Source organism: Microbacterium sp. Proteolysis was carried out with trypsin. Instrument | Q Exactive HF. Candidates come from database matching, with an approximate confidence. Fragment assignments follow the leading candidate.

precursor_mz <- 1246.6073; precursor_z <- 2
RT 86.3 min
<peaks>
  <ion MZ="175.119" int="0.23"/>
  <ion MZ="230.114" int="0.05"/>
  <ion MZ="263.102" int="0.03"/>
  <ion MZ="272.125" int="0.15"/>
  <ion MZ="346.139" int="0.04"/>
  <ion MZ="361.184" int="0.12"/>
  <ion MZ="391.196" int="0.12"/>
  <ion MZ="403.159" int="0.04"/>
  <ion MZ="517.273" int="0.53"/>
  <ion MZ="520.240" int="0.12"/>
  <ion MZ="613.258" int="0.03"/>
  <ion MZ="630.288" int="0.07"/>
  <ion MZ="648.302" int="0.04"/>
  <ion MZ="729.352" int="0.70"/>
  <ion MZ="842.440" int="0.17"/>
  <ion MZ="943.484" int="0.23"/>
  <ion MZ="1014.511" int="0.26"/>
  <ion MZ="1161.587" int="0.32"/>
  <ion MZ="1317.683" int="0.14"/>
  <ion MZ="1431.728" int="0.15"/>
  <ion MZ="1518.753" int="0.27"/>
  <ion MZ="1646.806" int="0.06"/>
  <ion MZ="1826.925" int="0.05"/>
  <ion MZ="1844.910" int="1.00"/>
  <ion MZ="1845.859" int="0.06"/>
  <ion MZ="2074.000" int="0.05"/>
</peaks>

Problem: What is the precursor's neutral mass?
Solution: M = (m/z − 1.00728) × 2 = 2491.200 Da.

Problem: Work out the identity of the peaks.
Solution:
  1844.91 y18
  729.35 y7
  517.27 y5
  1161.59 y11
  1518.75 y15
  1014.51 y10
  943.48 y9
  175.12 y1
  842.44 y8
  1431.73 y14
  272.13 b3
  1317.68 y13
  361.18 y3
  520.24 b5
  630.29 b6-H2O
  1646.81 y16
  2074.00 y20
  1826.93 y18-H2O
  230.11 TQ internal
  648.30 b6
  263.10 DF internal

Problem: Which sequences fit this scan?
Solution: {"GVDFTQPTQSNGVFATLPDGVADR": 0.99}

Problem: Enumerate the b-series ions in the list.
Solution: b3, b5 and b6.